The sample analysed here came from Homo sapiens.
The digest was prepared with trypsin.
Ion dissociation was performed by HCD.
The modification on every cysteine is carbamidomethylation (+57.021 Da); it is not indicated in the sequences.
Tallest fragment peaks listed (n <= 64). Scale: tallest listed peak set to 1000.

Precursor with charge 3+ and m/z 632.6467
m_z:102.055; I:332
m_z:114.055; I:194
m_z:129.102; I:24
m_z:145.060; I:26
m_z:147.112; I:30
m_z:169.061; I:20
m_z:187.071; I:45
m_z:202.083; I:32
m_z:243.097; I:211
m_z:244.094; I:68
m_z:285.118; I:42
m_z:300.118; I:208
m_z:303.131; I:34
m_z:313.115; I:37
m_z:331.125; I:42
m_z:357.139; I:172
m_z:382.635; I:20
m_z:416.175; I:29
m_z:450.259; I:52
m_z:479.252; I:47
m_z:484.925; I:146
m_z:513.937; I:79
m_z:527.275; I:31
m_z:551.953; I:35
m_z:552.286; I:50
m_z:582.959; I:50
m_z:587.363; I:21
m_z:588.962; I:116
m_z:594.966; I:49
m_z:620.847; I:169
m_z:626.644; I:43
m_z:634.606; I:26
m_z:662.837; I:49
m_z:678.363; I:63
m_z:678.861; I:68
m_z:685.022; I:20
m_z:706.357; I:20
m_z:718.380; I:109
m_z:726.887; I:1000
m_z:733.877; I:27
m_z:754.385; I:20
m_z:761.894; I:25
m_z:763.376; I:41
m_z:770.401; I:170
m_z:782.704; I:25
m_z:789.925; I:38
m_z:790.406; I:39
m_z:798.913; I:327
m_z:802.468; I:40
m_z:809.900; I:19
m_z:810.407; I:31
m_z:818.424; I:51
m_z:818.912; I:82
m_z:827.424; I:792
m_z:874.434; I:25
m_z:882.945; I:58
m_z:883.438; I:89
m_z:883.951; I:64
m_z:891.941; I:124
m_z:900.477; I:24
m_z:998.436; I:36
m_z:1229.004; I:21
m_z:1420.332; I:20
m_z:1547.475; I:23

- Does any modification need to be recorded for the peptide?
  Yes. The peptide carries the following: acetylation on the N-terminus.

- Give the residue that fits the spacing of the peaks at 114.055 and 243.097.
  Observed 129.042, residue mass 129.043, matched to glutamate (E).

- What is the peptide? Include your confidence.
  [+42.0106]-AEGGSPDGRAGPGSAGRNLK
Match probability: 0.99

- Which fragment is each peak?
  147.112 y1; 587.363 y5; 450.259 y9^2; 620.847 y13^2; 678.363 y14^2; 726.887 y15^2; 770.401 y16^2; 798.913 y17^2; 827.424 y18^2; 551.953 y18^3; 891.941 y19^2; 594.966 y19^3; 114.055 b1; 243.097 b2; 300.118 b3; 357.139 b4; 129.102 y1-18; 718.380 y15-17^2; 761.894 y16-17^2; 790.406 y17-17^2; 818.424 y18-18^2; 818.912 y18-17^2; 882.945 y19-18^2; 883.438 y19-17^2; 626.644 p-18^3; 145.060 internal GS; 169.061 internal EG-18; 187.071 internal EG; 202.083 internal GGS; 244.094 internal EGG; 331.125 internal EGGS; 102.055 immonium E; 552.286 y18^3 isotope; 678.861 y14^2 isotope